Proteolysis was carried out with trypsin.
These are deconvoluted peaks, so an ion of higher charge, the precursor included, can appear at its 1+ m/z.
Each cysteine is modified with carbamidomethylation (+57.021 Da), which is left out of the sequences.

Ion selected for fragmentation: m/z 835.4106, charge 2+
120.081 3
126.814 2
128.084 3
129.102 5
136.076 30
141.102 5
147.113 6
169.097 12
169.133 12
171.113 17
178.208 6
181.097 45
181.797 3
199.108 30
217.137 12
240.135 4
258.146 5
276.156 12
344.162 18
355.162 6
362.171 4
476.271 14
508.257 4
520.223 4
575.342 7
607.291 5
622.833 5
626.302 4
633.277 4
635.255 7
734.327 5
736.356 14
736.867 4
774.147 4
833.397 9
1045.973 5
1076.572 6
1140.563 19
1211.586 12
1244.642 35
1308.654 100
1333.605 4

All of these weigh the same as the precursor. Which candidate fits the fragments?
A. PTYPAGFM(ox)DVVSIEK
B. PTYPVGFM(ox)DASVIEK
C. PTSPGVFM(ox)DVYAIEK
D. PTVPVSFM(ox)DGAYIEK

Option A, PTYPAGFM(ox)DVVSIEK. In terms of matched b and y ions, the counts are 10 for A, 8 for B, 5 for C and 4 for D.

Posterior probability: 0.99
Explained peaks: 120.081: imm F; 129.102: y1-H2O; 136.076: imm Y; 141.102: internal-PA-CO; 147.113: y1; 169.097: internal-PA; 171.113: a2; 181.097: b2-H2O; 199.108: b2; 258.146: y2-H2O; 276.156: y2; 344.162: b3-H2O; 362.171: b3; 476.271: y4; 520.223: internal-PAGFM(ox); 575.342: y5; 736.356: y13++; 1140.563: y10; 1211.586: y11; 1308.654: y12